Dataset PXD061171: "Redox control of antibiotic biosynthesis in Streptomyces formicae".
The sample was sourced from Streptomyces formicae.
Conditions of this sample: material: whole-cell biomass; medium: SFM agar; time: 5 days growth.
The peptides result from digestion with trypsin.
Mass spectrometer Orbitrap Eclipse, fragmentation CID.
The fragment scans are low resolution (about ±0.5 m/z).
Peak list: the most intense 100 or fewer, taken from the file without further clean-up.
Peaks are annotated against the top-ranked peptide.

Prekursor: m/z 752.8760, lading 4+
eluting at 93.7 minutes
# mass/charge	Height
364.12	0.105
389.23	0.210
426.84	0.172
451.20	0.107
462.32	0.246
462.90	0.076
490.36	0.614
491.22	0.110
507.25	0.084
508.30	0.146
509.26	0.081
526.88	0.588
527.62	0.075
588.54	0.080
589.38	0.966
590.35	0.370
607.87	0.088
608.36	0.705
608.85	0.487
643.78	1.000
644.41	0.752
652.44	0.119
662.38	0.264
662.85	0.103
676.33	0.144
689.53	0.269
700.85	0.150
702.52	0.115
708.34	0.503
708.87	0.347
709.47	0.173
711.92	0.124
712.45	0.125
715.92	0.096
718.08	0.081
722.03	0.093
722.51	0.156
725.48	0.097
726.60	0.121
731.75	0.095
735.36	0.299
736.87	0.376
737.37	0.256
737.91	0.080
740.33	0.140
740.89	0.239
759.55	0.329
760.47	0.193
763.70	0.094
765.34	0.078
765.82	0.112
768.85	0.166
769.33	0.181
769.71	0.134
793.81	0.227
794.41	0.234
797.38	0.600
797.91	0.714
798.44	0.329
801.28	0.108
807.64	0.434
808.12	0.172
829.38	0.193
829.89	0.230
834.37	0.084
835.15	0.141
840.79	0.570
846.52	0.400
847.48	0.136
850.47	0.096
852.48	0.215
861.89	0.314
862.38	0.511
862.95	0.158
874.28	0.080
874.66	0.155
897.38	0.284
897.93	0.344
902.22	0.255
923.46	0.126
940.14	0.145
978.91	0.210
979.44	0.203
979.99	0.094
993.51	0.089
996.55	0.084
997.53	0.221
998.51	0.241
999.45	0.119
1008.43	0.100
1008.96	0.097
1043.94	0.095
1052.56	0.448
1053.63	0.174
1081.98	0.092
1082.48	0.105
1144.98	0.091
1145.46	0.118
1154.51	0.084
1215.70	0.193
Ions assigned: 389.23: y3 +TLR; 490.36: y4 +T; 589.38: y5 +V; 702.52: y6 +I; 759.55: y7 +G; 846.52: y8 +S; 993.51: y9 +F; 711.92: y13(2+); 740.33: y14(2+) +G; 768.85: y15(2+) +G; 797.38: y16(2+) +G; 862.38: y17(2+) +E; 897.93: y18(2+) +A; 978.91: y19(2+) +Y; 689.53: b4; 852.48: b5 +Y; 923.46: b6 +A; 1052.56: b7 +E; 1215.70: b8 +Y; 765.34: b12(2+); 1081.98: b18(2+); 491.22: y4 M+1; 590.35: y5 M+1; 760.47: y7 M+1; 847.48: y8 M+1; 1053.63: b7 M+1
Best candidate: (tmtpro)-AAELYAEYAEGGGADQDFSGIVTTLR 0.99
Modified residues: a TMTpro tag on the N-terminus | Formula: C126[13C]7H203N31[15N]2O46 | Source protein: 3-hydroxyisobutyrate dehydrogenase (KY5_7617, A0A291QMI1) | Residues: 271-296 | Protein's organism: Streptomyces formicae | Observed mass: 3007.475 Da | Order not shown by the fragments: A1-L4, A14-D17, T24-R26